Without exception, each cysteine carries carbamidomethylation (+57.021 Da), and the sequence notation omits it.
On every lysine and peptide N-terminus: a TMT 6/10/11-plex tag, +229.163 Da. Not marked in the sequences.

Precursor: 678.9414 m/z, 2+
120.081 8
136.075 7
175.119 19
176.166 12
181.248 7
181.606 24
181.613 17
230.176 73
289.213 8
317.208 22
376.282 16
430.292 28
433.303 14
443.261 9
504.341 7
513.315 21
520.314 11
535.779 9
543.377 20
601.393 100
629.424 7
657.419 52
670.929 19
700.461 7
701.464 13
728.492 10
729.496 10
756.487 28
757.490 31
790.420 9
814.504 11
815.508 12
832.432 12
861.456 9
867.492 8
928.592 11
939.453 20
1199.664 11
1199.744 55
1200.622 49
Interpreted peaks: 376.282 y1 +K | 433.303 y2 +G | 504.341 y3 +A | 601.393 y4 +P | 700.461 y5 +V | 814.504 y6 +N | 317.208 b1 +S | 430.292 b2 +L | 543.377 b3 +L | 657.419 b4 +N | 756.487 b5 +V | 289.213 a1 | 629.424 a4 | 728.492 a5
Hits: {"SLLNVPAGK": "confident"}
Modified residues: only the fixed ones
Molecular formula: C56[13C]8H111N13[15N]2O16
Backbone bonds with an ion: 8 of 8
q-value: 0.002
Protein match: Inorganic pyrophosphatase (ppa, P0A7B0)
Organism: Escherichia coli
Neutral mass: 1355.868 Da

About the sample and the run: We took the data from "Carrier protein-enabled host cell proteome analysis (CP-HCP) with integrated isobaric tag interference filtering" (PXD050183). Organism(s): Escherichia coli. Experimental condition: strain: DH5-alpha; material: cell lysate digest; medium: LB broth. Cleavage enzyme: trypsin. The peptide ions were fragmented by HCD; the mass spectrometer was Orbitrap Fusion.